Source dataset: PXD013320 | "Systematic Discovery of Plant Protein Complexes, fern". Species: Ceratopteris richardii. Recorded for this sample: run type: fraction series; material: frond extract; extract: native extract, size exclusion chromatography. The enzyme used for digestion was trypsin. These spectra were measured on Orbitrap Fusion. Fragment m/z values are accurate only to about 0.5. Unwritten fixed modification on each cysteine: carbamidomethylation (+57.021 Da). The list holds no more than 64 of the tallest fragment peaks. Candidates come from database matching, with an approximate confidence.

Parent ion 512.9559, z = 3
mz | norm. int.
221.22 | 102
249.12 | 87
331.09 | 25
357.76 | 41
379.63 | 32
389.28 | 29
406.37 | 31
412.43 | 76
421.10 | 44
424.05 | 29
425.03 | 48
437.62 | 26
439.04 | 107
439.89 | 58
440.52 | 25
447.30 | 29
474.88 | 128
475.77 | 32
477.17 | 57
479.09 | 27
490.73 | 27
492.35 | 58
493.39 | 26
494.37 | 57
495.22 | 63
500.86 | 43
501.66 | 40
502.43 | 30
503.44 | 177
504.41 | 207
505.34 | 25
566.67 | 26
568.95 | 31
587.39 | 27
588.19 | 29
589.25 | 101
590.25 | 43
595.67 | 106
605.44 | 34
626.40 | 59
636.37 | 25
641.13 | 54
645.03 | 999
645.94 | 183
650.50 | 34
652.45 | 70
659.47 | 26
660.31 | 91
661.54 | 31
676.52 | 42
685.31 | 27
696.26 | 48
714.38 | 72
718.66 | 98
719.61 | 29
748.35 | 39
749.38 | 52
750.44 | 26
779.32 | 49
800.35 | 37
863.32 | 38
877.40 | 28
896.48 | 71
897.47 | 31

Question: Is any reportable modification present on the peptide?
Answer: The answer is no.

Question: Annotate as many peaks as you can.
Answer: 645.03: y12^2 | 504.41: b4 | 503.44: b9^2 | 474.88: b8^2 | 439.04: b7^2 | 595.67: b11^2 or y11^2 | 221.22: a2 | 589.25: y6 | 718.66: y13^2 | 660.31: y7 | 249.12: b2 | 714.38: b6 | 590.25: y6 13C | 877.40: b7 | 505.34: b4 13C

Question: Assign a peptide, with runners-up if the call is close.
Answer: TFVRPIYAGNALSK
Assignment confidence: very high, 99%

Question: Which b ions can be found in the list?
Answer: b2, b4, b6, b7, b8 and b9.

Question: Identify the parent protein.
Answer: Electron transfer flavoprotein subunit alpha (KP509_06G043300, A0A8T2UNN8), residues 35 to 48.

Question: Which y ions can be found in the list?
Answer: y6, y7, y12 and y13.

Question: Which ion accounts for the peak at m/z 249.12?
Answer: The peak at m/z 249.12 is b2: the first 2 residues (TF), charge 1+.